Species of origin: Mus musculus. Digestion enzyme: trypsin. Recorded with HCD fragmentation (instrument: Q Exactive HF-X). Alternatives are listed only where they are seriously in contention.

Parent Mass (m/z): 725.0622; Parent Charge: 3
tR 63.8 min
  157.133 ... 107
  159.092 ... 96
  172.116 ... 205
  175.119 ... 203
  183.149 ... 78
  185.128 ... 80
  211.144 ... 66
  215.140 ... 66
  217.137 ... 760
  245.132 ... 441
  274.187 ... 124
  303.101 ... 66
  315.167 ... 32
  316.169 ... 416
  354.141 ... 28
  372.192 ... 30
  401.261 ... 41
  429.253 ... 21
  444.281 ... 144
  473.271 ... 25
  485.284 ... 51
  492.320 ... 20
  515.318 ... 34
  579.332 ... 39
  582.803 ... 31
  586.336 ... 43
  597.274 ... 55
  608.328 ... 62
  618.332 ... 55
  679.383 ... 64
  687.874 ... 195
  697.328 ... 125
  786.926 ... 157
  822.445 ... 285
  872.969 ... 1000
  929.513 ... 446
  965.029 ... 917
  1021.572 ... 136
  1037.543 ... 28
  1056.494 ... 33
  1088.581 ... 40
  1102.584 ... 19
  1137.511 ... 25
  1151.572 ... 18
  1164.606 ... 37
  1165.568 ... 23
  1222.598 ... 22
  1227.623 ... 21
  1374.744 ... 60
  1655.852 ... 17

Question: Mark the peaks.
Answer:
- y15^2+, 872.969
- y17^2+, 965.029
- a2, 217.137
- b9, 929.513
- b2, 245.132
- b3, 316.169
- y14^2+, 822.445
- y1, 175.119
- y13^2+, 786.926
- y18^2+, 1021.572
- y2, 274.187
- internal LA-CO, 157.133
- internal LA, 185.128
- internal IT, 215.140
- y11^2+, 679.383
- internal NTLR, 485.284
- a4, 401.261
- b4, 429.253

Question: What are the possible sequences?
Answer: MLAITANTLRQQLTNTEVR, almost certain